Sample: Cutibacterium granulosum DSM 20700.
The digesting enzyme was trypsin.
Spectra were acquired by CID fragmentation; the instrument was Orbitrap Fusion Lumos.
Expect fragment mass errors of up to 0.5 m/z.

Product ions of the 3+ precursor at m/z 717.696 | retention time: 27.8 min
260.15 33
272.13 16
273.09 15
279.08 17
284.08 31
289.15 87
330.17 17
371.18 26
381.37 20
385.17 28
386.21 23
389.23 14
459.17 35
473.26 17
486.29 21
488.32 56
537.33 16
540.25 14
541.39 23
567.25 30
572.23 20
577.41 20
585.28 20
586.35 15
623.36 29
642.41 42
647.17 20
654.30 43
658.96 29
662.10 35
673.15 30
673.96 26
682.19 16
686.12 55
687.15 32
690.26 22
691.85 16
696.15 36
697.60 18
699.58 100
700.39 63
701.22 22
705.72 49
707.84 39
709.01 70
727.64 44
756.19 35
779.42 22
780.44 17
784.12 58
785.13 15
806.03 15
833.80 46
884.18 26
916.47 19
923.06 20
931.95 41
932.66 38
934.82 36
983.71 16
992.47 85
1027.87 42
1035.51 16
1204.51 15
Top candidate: PADTTVIHLSTVHHTHDNR, high, 99%
Modifications: none | Molecular formula: C91H143N31O30 | Monoisotopic mass: 2150.0617 Da | Share of listed intensity explained: 40% | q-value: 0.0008 | Source protein: Glycosyltransferase, group 1 family protein (H641_03727, U1GGB8) | Organism: Cutibacterium granulosum | Termini: one end was not made by the enzyme | Order not shown by the fragments: L9-S10, T11-V12, H16-D17, N18-R19
Ions assigned:
y2	289.15
y17^2	992.47
y13^2	784.12
y14^2	833.80
y12^2	727.64
y18^2	1027.87
y5	642.41
b17^2	931.95
y16^2	934.82
b3	284.08
b6-18	567.25
y11^2	658.96
b4	385.17
y15^2	884.18
y4	541.39
y6	779.42
b5	486.29
b6	585.28
b17-18^2	923.06
y7	916.47
b10	1035.51
y2-17	272.13
b15^2	806.03